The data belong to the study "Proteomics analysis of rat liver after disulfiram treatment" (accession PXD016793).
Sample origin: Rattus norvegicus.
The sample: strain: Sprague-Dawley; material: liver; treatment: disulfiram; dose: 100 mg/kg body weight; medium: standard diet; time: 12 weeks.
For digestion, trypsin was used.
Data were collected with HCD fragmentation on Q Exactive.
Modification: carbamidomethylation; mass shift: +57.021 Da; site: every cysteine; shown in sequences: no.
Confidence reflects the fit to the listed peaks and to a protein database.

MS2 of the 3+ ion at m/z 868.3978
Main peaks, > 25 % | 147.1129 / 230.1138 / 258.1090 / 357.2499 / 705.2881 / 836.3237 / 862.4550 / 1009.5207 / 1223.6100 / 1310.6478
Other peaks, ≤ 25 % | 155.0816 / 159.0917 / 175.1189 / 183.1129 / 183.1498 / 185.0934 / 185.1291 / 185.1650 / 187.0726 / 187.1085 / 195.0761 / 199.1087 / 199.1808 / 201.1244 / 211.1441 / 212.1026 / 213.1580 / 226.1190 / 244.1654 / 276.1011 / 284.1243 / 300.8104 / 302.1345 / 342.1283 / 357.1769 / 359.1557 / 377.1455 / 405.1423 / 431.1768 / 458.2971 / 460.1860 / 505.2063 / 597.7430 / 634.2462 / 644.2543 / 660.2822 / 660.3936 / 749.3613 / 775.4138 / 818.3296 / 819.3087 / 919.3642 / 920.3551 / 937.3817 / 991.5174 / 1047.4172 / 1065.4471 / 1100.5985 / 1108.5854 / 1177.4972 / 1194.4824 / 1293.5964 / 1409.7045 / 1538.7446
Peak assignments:
ion	m/z
y1	147.1129
y3	357.2499
y4	458.2971
y6	660.3936
y7	775.4138
y8	862.4550
y9	1009.5207
y10	1108.5854
y11	1223.6100
y12	1310.6478
y13	1409.7045
y14	1538.7446
b2	230.1138
b3	377.1455
b4	505.2063
b5	634.2462
b6	705.2881
b7	836.3237
b8	937.3817
b9	1065.4471
b10	1194.4824
y9-18	991.5174
y12-17	1293.5964
b2-18	212.1026
b7-18	818.3296
b7-17	819.3087
b8-18	919.3642
b8-17	920.3551
b9-18	1047.4172
int PI-28	183.1498
int VS	187.1085
int TP	199.1087
int PI	211.1441
int QE	258.1090
int QM[+15.9949]	276.1011
int VSD-18	284.1243
int VSD	302.1345
int QEV	357.1769
int TQE	359.1557
int M[+15.9949]QE	405.1423
int EVSD	431.1768
int QEAM	460.1860
Leading candidate: TQM[+15.9949]QEAMTQEVSDVFSDTTTPIK (confidence 99%)
Formula: C108H175N27O43S2
Calculated mass: 2602.1778 Da
Precursor mass error: -2.4 ppm
Matched intensity: 80%
Backbone bonds with an ion: 19 of 22
Protein match: Vinculin (Vcl, P85972)
Position in protein: 585-607